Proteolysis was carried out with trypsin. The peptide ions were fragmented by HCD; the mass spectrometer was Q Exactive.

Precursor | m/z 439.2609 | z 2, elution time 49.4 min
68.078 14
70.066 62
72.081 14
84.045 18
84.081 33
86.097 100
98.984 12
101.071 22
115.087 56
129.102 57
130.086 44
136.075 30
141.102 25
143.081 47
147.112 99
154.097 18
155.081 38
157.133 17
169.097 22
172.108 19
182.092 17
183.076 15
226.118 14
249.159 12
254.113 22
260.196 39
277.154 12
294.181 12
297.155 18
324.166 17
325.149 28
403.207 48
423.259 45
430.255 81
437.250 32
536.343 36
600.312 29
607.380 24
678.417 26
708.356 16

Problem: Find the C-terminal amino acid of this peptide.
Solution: Lysine, symbol K.

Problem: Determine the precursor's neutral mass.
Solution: The calculation (m/z − 1.00728) × 2 returns 876.507 Da.

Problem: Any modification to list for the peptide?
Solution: No, none.

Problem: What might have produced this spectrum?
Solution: QAAAIYLK (confident, 99%)

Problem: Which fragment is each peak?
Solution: 84.045 (imm(Q-NH3)) | 84.081 (imm(K-NH3)) | 86.097 (imm(L/I)) | 101.071 (a1) | 115.087 (int AA-CO) | 129.102 (y1-H2O) | 130.086 (y1-NH3) | 136.075 (imm(Y)) | 143.081 (int AA) | 147.112 (y1) | 172.108 (a2) | 182.092 (b2-H2O) | 183.076 (b2-NH3) | 249.159 (int IY-CO) | 254.113 (b3-NH3) | 260.196 (y2) | 277.154 (int IY) | 324.166 (b4-H2O) | 325.149 (b4-NH3) | 423.259 (y3) | 430.255 (precursor-H2O^2+) | 437.250 (b5-H2O) | 536.343 (y4) | 600.312 (b6-H2O) | 607.380 (y5) | 678.417 (y6)

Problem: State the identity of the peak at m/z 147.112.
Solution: What appears at m/z 147.112 is y1, namely the last residue (K), charge 1+.